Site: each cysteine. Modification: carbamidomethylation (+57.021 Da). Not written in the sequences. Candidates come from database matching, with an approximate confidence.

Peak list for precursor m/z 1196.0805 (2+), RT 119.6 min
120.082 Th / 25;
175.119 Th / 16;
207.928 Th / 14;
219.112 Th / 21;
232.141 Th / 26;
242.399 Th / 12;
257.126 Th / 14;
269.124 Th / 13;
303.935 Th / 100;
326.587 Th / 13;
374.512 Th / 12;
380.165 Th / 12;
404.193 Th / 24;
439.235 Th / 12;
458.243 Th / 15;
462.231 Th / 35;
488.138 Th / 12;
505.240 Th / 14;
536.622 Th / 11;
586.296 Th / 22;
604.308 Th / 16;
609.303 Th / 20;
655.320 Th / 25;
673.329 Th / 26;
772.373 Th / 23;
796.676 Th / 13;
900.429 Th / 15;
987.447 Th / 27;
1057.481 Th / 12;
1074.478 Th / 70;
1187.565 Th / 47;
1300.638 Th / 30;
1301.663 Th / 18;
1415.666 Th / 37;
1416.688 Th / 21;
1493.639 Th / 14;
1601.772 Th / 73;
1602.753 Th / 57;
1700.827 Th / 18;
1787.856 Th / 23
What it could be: {"FAGQTVSVWDLLSSQYFTEGR": 0.99}
PTMs: none
Chemical formula: C109H159N27O34
Error: -3.3 ppm
Explained intensity: 67%
Bonds covered: 17 of 20
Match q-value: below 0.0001
Taxon: Mus musculus
Neutral mass: 2390.146 Da
Marked peaks: 120.082: imm F, 175.119: y(1), 219.112: b(2), 232.141: y(2), 257.126: internal-AGQ, 404.193: b(4), 462.231: y(4), 505.240: b(5), 586.296: b(6)-H2O, 604.308: b(6), 609.303: y(5), 673.329: b(7)-H2O, 772.373: y(6), 900.429: y(7), 987.447: y(8), 1074.478: y(9), 1187.565: y(10), 1300.638: y(11), 1415.666: y(12), 1601.772: y(13), 1602.753: b(15)-NH3, 1700.827: y(14), 1787.856: y(15)

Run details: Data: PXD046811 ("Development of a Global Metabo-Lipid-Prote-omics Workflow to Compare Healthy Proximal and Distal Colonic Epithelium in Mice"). Sample: Mus musculus. Recorded for this sample: genotype: wild type; health: healthy. Enzyme: trypsin. Recorded with HCD fragmentation (instrument: Q Exactive HF-X).